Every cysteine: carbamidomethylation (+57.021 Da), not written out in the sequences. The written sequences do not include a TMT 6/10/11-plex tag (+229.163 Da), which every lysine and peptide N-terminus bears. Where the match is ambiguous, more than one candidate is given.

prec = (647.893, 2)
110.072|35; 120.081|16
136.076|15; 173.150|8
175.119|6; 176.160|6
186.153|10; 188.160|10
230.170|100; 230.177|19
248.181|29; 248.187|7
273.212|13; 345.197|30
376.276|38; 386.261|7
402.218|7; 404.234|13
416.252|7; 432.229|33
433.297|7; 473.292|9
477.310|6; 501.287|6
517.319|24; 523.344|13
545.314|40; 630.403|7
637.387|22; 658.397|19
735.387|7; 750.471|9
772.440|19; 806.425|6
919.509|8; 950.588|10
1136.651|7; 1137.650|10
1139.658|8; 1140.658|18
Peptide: DSLINFK - 0.99
Mods: only the fixed ones; Chemical formula: C54[13C]8H101N11[15N]2O16; Theoretical neutral mass: 1293.7698 Da; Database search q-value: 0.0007; Protein match: TBC1 domain family member 9B (TBC1D9B, Q66K14); Residues: 896-902; Neutral mass: 1293.771 Da; Residues whose order the peaks leave open: none
Marked peaks: 376.276 = y1, 523.344 = y2, 637.387 = y3, 750.471 = y4, 950.588 = y6, 345.197 = b1, 432.229 = b2, 545.314 = b3, 658.397 = b4, 772.440 = b5, 919.509 = b6, 404.234 = a2, 517.319 = a3, 630.403 = a4, 120.081 = F immonium, 230.170 = intact tag

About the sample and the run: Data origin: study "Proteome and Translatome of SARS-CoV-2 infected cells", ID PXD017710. Species of origin: Homo sapiens. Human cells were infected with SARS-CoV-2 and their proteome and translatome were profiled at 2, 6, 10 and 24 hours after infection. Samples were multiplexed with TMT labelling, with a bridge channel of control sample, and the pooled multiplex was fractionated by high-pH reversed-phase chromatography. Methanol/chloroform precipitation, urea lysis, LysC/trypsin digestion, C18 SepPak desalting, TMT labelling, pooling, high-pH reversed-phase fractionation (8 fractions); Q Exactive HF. The sample: run type: fraction series; material: cells; fraction: 6. The digest was prepared with trypsin. Run on Q Exactive HF, fragmented with HCD.